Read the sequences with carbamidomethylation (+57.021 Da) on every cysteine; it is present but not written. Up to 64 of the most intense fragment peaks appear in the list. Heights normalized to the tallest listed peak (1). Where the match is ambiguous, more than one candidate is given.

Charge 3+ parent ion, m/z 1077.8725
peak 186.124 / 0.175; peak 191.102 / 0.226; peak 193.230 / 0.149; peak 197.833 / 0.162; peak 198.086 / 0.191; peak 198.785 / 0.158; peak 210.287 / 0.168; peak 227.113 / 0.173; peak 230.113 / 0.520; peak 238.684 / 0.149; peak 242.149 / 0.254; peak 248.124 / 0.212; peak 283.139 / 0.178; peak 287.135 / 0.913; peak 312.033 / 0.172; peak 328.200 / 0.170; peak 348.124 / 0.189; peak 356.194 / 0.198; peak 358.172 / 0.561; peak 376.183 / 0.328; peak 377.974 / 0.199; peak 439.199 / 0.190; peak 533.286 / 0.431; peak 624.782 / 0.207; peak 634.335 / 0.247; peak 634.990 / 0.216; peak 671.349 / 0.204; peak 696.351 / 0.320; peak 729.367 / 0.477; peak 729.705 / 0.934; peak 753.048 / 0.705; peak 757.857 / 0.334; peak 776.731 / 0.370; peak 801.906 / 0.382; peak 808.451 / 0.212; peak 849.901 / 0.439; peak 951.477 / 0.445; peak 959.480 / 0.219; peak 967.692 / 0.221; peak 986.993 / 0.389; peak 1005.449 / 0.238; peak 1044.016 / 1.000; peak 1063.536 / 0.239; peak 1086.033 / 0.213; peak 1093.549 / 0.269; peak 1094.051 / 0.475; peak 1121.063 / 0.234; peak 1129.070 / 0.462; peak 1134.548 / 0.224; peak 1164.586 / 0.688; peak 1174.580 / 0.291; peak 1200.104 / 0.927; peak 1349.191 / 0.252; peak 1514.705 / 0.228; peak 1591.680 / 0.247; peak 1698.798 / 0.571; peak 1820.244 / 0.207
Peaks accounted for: 191.10 -> y2; 248.12 -> y3; 376.18 -> y5; 533.29 -> b4; 634.34 -> b5; 801.91 -> b14^2; 951.48 -> b17^2; 986.99 -> b18^2; 1044.02 -> b19^2; 1093.55 -> b20^2; 1129.07 -> b21^2; 1164.59 -> b22^2; 1200.10 -> b23^2; 230.11 -> y3-H2O; 287.14 -> y4-H2O; 358.17 -> y5-H2O; 186.12 -> int GK; 242.15 -> int IQ; 356.19 -> int IQN; 1094.05 -> b20^2+i
Putative peptide: FAKWTNGKQGEIQNLADANVAAAVESAAAGGTA
Conf.: 90%
Chemical formula: C139H219N41O48; Share of listed intensity explained: 48%; Cleavages seen: 13 of 32; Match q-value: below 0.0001; Protein match: Cytochrome b-c1 complex subunit 2, mitochondrial (CTHT_0007240, G0RYM7); Protein positions: 521-553; Organism: Chaetomium thermophilum; Neutral mass: 3230.596 Da; Order not fixed by the main ion series: F1-W4, N6-N14, L15-D17, V24-A28, A29-G30, T32-A33

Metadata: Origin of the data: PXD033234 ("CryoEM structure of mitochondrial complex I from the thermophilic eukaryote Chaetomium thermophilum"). The origin of the sample is Thermochaetoides thermophila. Sample details: material: purified mitochondrial complex I. Proteins were cut into peptides with trypsin. How were the spectra acquired? On Orbitrap Fusion Lumos, using HCD.